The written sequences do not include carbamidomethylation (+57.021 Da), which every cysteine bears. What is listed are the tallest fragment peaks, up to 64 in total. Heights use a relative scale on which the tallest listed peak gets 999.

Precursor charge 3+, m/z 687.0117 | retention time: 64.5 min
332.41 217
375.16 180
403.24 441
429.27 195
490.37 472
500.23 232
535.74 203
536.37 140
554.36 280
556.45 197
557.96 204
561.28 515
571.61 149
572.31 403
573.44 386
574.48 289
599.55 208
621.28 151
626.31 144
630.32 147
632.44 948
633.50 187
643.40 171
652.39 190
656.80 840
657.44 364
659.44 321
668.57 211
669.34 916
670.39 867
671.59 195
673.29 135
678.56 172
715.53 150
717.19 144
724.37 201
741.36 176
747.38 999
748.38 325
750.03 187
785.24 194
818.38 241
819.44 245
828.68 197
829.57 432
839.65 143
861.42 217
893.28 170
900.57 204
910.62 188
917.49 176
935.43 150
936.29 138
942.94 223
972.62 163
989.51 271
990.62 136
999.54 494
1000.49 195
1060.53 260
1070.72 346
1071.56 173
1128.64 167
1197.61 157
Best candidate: FAIAPNTNAVAGNADAADVTR (prob. 0.99)
Explained intensity: 45%
Cleavages seen: 11 of 20
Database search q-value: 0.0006
Termini: one end was not made by the enzyme
Order taken from the database: F1-A4, P5-A9, G12-N13, V19-T20
Peak labels: 375.16 (y3), 403.24 (b4), 490.37 (y4), 500.23 (b5 or b10^2), 535.74 (b11^2), 561.28 (y5), 621.28 (b13^2), 632.44 (y6), 633.50 (y6 M+1), 656.80 (b14^2), 747.38 (y7), 748.38 (y7 M+1), 750.03 (b16^2), 818.38 (y8), 900.57 (b9), 942.94 (b20^2), 989.51 (y10), 990.62 (y10 M+1), 999.54 (b10), 1000.49 (b10 M+1), 1060.53 (y11), 1070.72 (b11), 1071.56 (b11 M+1)

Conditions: This one is from Myxococcus xanthus DK 1622. Sample conditions: strain: DK1622; material: colony cells from interaction zone; medium: CTT agar (1.5%); pairing: wild type with wild type (non-boundary); genotype: wild type. Enzyme: trypsin. Spectra were acquired by CID fragmentation; the instrument was LTQ Orbitrap Velos. Fragments were measured at unit resolution, so match them within 0.5 m/z.